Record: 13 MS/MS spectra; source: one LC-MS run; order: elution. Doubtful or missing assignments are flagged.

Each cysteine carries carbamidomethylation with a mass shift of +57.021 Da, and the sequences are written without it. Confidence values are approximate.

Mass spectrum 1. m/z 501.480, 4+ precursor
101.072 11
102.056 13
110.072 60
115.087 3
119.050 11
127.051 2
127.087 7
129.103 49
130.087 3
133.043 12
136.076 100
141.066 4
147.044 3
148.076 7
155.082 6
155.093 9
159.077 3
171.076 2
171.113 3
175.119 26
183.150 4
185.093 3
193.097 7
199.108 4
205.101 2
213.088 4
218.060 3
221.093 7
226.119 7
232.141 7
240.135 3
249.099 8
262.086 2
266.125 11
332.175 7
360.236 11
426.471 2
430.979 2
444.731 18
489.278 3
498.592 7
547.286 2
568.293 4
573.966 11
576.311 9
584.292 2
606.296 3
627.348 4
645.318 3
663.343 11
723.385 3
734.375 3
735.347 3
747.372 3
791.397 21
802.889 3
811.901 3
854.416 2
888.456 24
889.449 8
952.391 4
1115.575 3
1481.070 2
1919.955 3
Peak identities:
- y1 +R, 175.12
- y2 +G, 232.14
- y3 +K, 360.24
- y4 +E, 489.28
- y5 +S, 576.31
- y6 +S, 663.34
- y6^2, 332.18
- y7 +A, 734.38
- y8 +G, 791.40
- y9 +P, 888.46
- y9^2, 444.73
- y12 +GGL, 1115.58
- y16^2, 747.37
- y16^3, 498.59
- y17^2 +E, 811.90
- b2 +YG, 221.09
- y17-H2O^2, 802.89
- a2, 193.10
- int(GP-CO), 127.09
- int(AS-H2O), 141.07
- int(GP), 155.08
- int(AS), 159.08
- int(GL), 171.11
- int(PS), 185.09
- int(GC), 218.06
- int(PGA), 226.12
- imm E, 102.06
- imm H, 110.07
- imm C(cam), 133.04
- imm Y, 136.08
Best match: YGCEGPSHGGLPGASSEKGR
Chance of being right: 99%
Lower-ranked matches: none in contention

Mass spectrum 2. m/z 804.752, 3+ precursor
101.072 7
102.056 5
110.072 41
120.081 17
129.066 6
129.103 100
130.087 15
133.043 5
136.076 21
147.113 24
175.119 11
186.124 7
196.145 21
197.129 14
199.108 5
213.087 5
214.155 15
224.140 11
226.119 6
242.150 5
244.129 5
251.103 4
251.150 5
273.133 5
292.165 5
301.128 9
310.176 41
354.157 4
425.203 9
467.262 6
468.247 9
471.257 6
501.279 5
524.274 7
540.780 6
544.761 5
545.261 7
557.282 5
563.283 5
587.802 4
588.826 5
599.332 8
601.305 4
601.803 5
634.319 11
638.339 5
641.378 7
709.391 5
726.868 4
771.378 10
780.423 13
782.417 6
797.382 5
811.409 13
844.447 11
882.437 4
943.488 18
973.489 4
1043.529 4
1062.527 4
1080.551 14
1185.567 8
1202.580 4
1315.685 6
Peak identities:
- y1 +K, 147.11
- y2 +Y, 310.18
- y3 +D, 425.20
- y4 +V, 524.27
- y6 +GK, 709.39
- y7 +A, 780.42
- y8 +Y, 943.49
- y9 +H, 1080.55
- y9^2, 540.78
- b2 +QL, 242.15
- y1-H2O, 129.10
- y1-NH3, 130.09
- y2-H2O, 292.17
- y9-H2O, 1062.53
- b2-H2O, 224.14
- b4-H2O, 467.26
- b4-NH3, 468.25
- b9-H2O^2, 544.76
- b9-NH3^2, 545.26
- b10-NH3, 1202.58
- b10-H2O^2, 601.31
- b10-NH3^2, 601.80
- b11-NH3, 1315.69
- b12-NH3^2, 726.87
- b18-NH3^2, 1043.53
- a1, 101.07
- a2, 214.16
- int(AG), 129.07
- int(GK), 186.12
- int(KD), 244.13
- int(IH), 251.15
- int(HY-CO), 273.13
- int(HY), 301.13
- imm H, 110.07
- imm F, 120.08
- imm C(cam), 133.04
- imm Y, 136.08
Best match: QLKDKADFCIIHYAGKVDYK
Chance of being right: 90%
Lower-ranked matches: none in contention

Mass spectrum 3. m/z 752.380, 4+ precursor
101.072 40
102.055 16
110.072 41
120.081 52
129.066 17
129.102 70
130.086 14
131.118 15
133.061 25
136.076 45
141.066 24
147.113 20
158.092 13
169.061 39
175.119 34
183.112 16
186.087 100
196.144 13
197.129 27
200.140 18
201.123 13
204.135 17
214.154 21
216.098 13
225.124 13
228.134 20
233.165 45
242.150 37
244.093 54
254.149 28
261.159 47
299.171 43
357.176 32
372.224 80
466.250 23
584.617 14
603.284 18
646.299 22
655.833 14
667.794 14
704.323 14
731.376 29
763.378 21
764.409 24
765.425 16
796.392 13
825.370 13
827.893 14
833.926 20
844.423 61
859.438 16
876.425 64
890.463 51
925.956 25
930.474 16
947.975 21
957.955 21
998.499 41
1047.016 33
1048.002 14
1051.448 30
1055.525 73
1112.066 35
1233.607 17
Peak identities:
- y1 +R, 175.12
- y5, 603.28
- y6 +K, 731.38
- y7 +Q, 859.44
- y8 +A, 930.47
- y11^2 +RSH, 655.83
- y14^2 +NLE, 833.93
- y15^2 +L, 890.46
- y16^2 +D, 947.98
- y17^2 +T, 998.50
- y18^2 +N, 1055.53
- y19^2 +I, 1112.07
- y21^2 +DQ, 1233.61
- b2 +AN, 186.09
- b3 +L, 299.17
- y18-NH3^2, 1047.02
- b2-NH3, 169.06
- a2, 158.09
- int(NLQ(deam)), 357.18
- imm Q, 101.07
- imm E, 102.06
- imm H, 110.07
Best match: ANLQ(deam)IDQINTDLNLERSHAQKNENAR
Chance of being right: 70%
Lower-ranked matches: ANLQIDQ(deam)INTDLNLERSHAQKNENAR 15%; ANLQIDQINTDLNLERSHAQKNENAR with an M+1 precursor 10%

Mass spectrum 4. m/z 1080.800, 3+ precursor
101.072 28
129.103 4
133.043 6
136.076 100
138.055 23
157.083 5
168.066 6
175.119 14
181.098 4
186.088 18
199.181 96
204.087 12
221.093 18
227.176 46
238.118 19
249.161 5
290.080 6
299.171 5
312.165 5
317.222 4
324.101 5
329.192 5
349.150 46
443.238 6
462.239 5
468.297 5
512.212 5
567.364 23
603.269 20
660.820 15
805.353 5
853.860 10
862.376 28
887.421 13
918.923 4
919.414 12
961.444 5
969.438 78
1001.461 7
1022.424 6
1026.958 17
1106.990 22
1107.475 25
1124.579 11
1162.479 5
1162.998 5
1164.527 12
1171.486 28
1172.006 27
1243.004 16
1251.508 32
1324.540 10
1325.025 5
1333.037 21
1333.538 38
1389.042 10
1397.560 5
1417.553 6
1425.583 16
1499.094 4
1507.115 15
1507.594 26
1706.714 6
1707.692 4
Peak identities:
- y1 +R, 175.12
- y3 +PG, 329.19
- y5 +GG, 443.24
- y6 +C, 603.27
- y9 +GQV, 887.42
- y10 +N, 1001.46
- y11 +Y, 1164.53
- y12^2 +R, 660.82
- y14^2 +CE, 805.35
- y15^2 +N, 862.38
- y16^2 +I, 918.92
- y17^2 +T, 969.44
- y18^2 +D, 1026.96
- y20^2 +EC, 1171.49
- y21^2 +C, 1251.51
- y22^2 +Y, 1333.04
- y24^2 +GQ, 1425.58
- y25^2 +Y, 1507.12
- b2 +LI, 227.18
- y3-NH3, 312.17
- y15-NH3, 1706.71
- y15-NH3^2, 853.86
- y20-H2O^2, 1162.48
- y21-NH3^2, 1243.00
- y22-NH3^2, 1324.54
- a2, 199.18
- int(GQ), 186.09
- int(YG), 221.09
- int(CE), 290.08
- int(YC), 324.10
- int(YGQ), 349.15
- int(IYGQ), 462.24
- int(YGQY), 512.21
- imm Q, 101.07
- imm C(cam), 133.04
- imm Y, 136.08
- y22^2 iso1, 1333.54
Best match: LIYGQYCECDTINCERYNGQVCGGPGR with an M+1 precursor
Chance of being right: 90%
Lower-ranked matches: none in contention

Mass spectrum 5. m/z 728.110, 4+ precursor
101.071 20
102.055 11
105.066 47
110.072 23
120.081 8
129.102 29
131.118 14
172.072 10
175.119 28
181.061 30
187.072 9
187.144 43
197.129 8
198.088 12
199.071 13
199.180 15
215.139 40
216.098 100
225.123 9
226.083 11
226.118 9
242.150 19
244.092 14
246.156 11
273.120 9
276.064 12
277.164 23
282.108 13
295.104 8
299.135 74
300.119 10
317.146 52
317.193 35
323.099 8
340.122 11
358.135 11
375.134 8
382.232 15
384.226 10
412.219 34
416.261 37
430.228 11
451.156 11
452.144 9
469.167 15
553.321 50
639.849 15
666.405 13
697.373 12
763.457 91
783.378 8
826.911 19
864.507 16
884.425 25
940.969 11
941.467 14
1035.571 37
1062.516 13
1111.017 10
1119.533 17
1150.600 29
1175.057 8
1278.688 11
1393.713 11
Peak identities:
- y1 +R, 175.12
- y2 +A, 246.16
- y3 +A, 317.19
- y4 +V, 416.26
- y5 +H, 553.32
- y5^2, 277.16
- y6 +L, 666.41
- y7 +P, 763.46
- y7^2, 382.23
- y8 +T, 864.51
- y10 +GN, 1035.57
- y11 +D, 1150.60
- y12 +K, 1278.69
- y12^2, 639.85
- y13 +D, 1393.71
- y15^2 +CV, 826.91
- y16^2 +D, 884.43
- y17^2 +I, 940.97
- y20^2 +GGE, 1062.52
- y21^2 +N, 1119.53
- b2 +SQ, 216.10
- b3 +T, 317.15
- b4 +L, 430.23
- y21-NH3^2, 1111.02
- y22-NH3^2, 1175.06
- b2-H2O, 198.09
- b2-NH3, 199.07
- b3-H2O, 299.14
- b3-NH3, 300.12
- b4-H2O, 412.22
- int(NG), 172.07
- int(GE), 187.07
- int(TL-CO), 187.14
- int(TL-H2O), 197.13
- int(TL), 215.14
- int(GGE-H2O), 226.08
- int(IQ), 242.15
- int(GGE), 244.09
- int(GNT), 273.12
- int(DC), 276.06
- int(NGGE), 358.14
- int(DCV), 375.13
- imm Q, 101.07
- imm E, 102.06
- imm H, 110.07
- y17^2 iso1, 941.47
Best match: SQTLIQNGGEIDCVDKDGNTPLHVAAR with an M+1 precursor
Chance of being right: 85%
Lower-ranked matches: none in contention

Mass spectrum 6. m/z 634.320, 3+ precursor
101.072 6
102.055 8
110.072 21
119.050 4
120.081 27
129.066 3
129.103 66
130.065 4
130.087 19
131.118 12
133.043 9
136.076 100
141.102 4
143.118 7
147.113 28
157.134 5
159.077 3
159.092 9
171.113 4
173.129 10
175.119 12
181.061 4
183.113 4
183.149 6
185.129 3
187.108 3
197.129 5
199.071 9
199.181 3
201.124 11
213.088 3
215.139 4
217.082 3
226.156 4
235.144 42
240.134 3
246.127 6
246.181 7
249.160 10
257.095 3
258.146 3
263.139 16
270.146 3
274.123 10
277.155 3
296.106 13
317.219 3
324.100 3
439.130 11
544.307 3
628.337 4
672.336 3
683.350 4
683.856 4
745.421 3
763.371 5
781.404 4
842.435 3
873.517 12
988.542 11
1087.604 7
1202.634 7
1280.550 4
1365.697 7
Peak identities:
- y1 +K, 147.11
- y2 +V, 246.18
- y3 +A, 317.22
- y8, 873.52
- y9 +D, 988.54
- y10 +V, 1087.60
- y10^2, 544.31
- y11 +D, 1202.63
- y12 +Y, 1365.70
- y12^2, 683.35
- y13^2 +C, 763.37
- b2 +VY, 263.14
- y1-H2O, 129.10
- y1-NH3, 130.09
- a2, 235.14
- int(AV-CO), 143.12
- int(LA-CO), 157.13
- int(TG), 159.08
- int(AV), 171.11
- int(LA), 185.13
- int(DT-H2O), 199.07
- int(DT), 217.08
- int(LC-CO), 246.13
- int(YL-CO), 249.16
- int(LC), 274.12
- int(YL), 277.16
- int(CY-CO), 296.11
- int(CY), 324.10
- int(CYD), 439.13
- imm E, 102.06
- imm C(cam), 133.04
- imm Y, 136.08
- y12^2 iso1, 683.86
Best match: VYLCYDVDTGRELAVK
Chance of being right: 99%
Lower-ranked matches: none in contention

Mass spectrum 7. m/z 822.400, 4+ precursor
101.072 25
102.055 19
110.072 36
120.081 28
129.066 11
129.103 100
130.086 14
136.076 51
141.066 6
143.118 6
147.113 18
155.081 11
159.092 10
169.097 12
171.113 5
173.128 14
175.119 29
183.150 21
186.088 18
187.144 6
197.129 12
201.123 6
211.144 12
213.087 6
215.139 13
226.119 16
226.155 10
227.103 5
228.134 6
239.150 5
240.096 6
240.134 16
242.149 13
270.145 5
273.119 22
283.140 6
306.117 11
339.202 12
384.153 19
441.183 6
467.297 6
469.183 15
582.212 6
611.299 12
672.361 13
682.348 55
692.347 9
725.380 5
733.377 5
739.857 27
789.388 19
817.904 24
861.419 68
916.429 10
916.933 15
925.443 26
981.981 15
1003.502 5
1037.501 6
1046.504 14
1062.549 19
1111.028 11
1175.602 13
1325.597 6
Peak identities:
- y1 +R, 175.12
- y10^2, 611.30
- y12^2 +AA, 682.35
- y13^2 +D, 739.86
- y14^2 +V, 789.39
- y15^2 +G, 817.90
- y16^2 +S, 861.42
- y17^2 +Q, 925.44
- y18^2 +L, 981.98
- y19^2 +E, 1046.50
- y20^2 +E, 1111.03
- b4, 384.15
- y5-NH3, 733.38
- y8-NH3, 1003.50
- y17-H2O^2, 916.43
- y17-NH3^2, 916.93
- y19-H2O^2, 1037.50
- b6-H2O, 582.21
- int(SGQ), 273.12
- int(PLQ), 339.20
- int(PLQK), 467.30
- int(PLQKEE), 725.38
- imm Q, 101.07
- imm E, 102.06
- imm Y, 136.08
Best match: (pyro)-QSGQTDPLQKEELQSGVDAANSAAQQYQRR
Chance of being right: 90%
Lower-ranked matches: none in contention

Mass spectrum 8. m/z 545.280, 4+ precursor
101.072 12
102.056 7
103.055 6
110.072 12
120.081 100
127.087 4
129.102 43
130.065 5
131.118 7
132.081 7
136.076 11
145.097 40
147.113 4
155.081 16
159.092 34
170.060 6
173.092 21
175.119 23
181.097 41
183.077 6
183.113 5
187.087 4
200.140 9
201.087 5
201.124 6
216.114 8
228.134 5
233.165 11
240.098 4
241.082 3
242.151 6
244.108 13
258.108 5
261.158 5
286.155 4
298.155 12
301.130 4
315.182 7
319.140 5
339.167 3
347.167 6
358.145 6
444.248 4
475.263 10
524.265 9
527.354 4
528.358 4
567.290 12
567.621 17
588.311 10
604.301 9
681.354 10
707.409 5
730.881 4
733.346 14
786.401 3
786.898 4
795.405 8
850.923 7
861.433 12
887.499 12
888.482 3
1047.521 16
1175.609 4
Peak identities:
- y1 +R, 175.12
- y3 +GD, 347.17
- y4 +K, 475.26
- y4^3, 159.09
- y5 +E, 604.30
- y6 +E, 733.35
- y7 +K, 861.43
- y8 +W, 1047.52
- y8^2, 524.27
- y9 +K, 1175.61
- y9^2, 588.31
- y10^2 +W, 681.35
- y11^2 +V, 730.88
- y12^2 +E, 795.41
- b2 +EA, 201.09
- y12-H2O^2, 786.40
- y12-NH3^2, 786.90
- y13-NH3^2, 850.92
- b2-H2O, 183.08
- a1, 102.06
- a2, 173.09
- int(FL-CO), 233.17
- int(QE-H2O), 240.10
- int(LQ), 242.15
- int(QE), 258.11
- int(FL), 261.16
- int(VW), 286.16
- int(WK), 315.18
- imm Q, 101.07
- imm F, 120.08
Best match: EAFLQEVWKWKEEKGDR
Chance of being right: 99%
Lower-ranked matches: none in contention

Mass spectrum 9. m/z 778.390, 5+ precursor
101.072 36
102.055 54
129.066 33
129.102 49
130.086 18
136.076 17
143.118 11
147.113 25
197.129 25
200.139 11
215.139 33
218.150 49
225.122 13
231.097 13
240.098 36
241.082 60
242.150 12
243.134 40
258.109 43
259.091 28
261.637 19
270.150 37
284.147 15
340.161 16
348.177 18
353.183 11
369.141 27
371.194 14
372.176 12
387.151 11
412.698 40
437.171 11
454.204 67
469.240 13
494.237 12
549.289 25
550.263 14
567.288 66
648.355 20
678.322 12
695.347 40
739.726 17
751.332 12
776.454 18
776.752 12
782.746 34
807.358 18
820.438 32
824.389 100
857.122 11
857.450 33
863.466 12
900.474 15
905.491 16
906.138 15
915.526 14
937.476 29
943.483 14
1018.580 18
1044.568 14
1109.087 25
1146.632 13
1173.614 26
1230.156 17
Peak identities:
- y1 +K, 147.11
- y2 +A, 218.15
- y5 +TTE, 549.29
- y6 +V, 648.36
- y7 +K, 776.45
- y8 +E, 905.49
- y9 +L, 1018.58
- y10 +Q, 1146.63
- y16^2, 915.53
- y18^2 +EE, 1044.57
- y19^2 +E, 1109.09
- y19^3, 739.73
- y20^2 +E, 1173.61
- y20^3, 782.75
- y21^2 +L, 1230.16
- y21^3, 820.44
- y23^3 +EQ, 906.14
- y1-H2O, 129.10
- y1-NH3, 130.09
- y2-H2O, 200.14
- int(IQE-H2O), 353.18
- int(EEQ-H2O), 369.14
- int(IQE), 371.19
- int(ELE), 372.18
- int(EEQ), 387.15
- imm Q, 101.07
- imm E, 102.06
Best match: (ac)-M(ox)QQNIQELEEQLEEEESARQKLQLEKVTTEAK
Chance of being right: 90%
Lower-ranked matches: none in contention

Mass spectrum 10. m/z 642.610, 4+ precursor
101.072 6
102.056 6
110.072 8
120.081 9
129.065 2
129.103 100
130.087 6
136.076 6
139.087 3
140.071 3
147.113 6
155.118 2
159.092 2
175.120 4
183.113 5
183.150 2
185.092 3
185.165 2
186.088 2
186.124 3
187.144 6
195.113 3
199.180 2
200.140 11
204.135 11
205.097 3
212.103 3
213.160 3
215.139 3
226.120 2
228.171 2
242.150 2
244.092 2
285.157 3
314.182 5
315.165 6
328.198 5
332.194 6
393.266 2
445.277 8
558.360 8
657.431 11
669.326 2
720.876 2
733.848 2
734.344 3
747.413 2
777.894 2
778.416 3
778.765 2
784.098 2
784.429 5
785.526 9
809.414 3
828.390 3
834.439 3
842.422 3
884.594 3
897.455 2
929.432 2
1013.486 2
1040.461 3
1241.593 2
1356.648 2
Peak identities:
- y1 +K, 147.11
- y2 +G, 204.14
- y3 +Q, 332.19
- y4 +L, 445.28
- y5 +L, 558.36
- y6 +V, 657.43
- y7 +K, 785.53
- y7^2, 393.27
- y8 +V, 884.59
- y20^3, 747.41
- b2 +AK, 200.14
- b3 +Q, 328.20
- b13^2, 720.88
- b14^2 +N, 777.89
- b15^2 +E, 842.42
- y1-H2O, 129.10
- y1-NH3, 130.09
- y2-H2O, 186.12
- y3-H2O, 314.18
- y3-NH3, 315.17
- b2-NH3, 183.11
- imm Q, 101.07
- imm E, 102.06
Best match: AKQTLENERGELANEVKVLLQGK
Chance of being right: 99%
Lower-ranked matches: none in contention

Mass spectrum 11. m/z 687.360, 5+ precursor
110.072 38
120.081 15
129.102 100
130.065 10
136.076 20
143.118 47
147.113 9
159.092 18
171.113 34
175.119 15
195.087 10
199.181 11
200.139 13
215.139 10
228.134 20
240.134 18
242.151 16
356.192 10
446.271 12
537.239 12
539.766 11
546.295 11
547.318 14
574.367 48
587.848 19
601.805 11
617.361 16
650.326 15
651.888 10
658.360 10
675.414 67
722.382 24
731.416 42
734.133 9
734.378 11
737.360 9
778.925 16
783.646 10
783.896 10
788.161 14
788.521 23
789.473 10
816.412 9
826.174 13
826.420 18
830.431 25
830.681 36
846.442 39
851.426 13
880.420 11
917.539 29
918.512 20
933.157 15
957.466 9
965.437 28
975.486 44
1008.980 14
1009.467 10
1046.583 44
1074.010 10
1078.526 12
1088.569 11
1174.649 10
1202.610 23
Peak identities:
- y1 +K, 147.11
- y5, 574.37
- y6 +T, 675.41
- y8 +EI, 917.54
- y9 +E, 1046.58
- y10^2 +K, 587.85
- y11^2 +K, 651.89
- b2 +IG, 171.11
- y1-H2O, 129.10
- y3-NH3^2, 200.14
- a2, 143.12
- imm H, 110.07
- imm Y, 136.08
Best match: IGITN(deam)HDEYSLVRELMEEKKEEITGTLRK
Chance of being right: 45%
Lower-ranked matches: IGITNHDEYSLVRELMEEKKEEITGTLRK with an M+1 precursor 45%
Either deamidation, or the instrument picked a heavier isotope.

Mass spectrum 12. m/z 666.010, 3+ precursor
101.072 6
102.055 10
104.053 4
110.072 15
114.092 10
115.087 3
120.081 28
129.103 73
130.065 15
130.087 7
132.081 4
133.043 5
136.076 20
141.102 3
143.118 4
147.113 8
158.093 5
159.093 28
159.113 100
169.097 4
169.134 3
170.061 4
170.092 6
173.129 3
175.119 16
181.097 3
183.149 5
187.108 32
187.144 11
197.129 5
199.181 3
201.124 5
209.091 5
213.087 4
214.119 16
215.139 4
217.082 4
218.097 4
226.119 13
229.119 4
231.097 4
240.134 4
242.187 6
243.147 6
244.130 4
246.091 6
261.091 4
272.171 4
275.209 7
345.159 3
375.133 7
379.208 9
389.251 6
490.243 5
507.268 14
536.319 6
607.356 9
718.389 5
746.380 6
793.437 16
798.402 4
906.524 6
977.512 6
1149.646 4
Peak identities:
- y1 +K, 147.11
- y2 +K, 275.21
- y3 +N, 389.25
- y4 +F, 536.32
- y5 +A, 607.36
- y6 +W, 793.44
- y7 +I, 906.52
- y9 +DK, 1149.65
- y12^2 +MEW, 798.40
- b2 +SV, 187.11
- y1-H2O, 129.10
- y1-NH3, 130.09
- b2-H2O, 169.10
- a2, 159.11
- int(VN), 214.12
- int(NM-CO), 218.10
- int(KI), 242.19
- int(NK), 243.15
- int(DK), 244.13
- int(NM), 246.09
- int(ME), 261.09
- int(VNM), 345.16
- int(NME), 375.13
- imm E, 102.06
- imm M, 104.05
- imm F, 120.08
- imm W, 159.09
Best match: SVVNMEWDKIWAFNKK with an M+1 precursor
Chance of being right: 90%
Lower-ranked matches: none in contention

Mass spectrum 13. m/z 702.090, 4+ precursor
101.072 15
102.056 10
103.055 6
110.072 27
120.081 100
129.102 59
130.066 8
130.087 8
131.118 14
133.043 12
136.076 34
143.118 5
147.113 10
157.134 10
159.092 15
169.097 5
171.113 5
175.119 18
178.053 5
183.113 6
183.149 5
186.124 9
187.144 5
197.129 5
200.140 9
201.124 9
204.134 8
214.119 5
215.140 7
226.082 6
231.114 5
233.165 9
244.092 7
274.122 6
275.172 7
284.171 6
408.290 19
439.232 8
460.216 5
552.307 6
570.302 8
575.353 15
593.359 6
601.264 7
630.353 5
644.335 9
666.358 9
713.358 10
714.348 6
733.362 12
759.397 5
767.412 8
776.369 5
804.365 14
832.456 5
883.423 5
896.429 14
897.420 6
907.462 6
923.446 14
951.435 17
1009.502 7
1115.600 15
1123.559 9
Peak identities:
- y1 +K, 147.11
- y2 +H, 284.17
- y5 +GTQ, 570.30
- y6 +Y, 733.36
- y7 +Y, 896.43
- y8 +I, 1009.50
- y9 +N, 1123.56
- b4, 460.22
- b6 +LA, 644.34
- b7 +C, 804.37
- b8 +F, 951.44
- y1-H2O, 129.10
- y1-NH3, 130.09
- a7, 776.37
- a8, 923.45
- imm Q, 101.07
- imm E, 102.06
- imm H, 110.07
- imm F, 120.08
- imm C(cam), 133.04
- imm Y, 136.08
Best match: TSRDLACFIQFENVNIYYGTQHK with an M+1 precursor
Chance of being right: 40%
Lower-ranked matches: TSRDLACFIQFEN(deam)VNIYYGTQHK 30%; TSRDLACFIQ(deam)FENVNIYYGTQHK 15%

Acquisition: Material from Homo sapiens was analysed. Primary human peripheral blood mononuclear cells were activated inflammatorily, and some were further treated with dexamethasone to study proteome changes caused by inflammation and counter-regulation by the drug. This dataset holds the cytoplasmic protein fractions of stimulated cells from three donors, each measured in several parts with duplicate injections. The sample was digested using trypsin. Peptides were fragmented with HCD.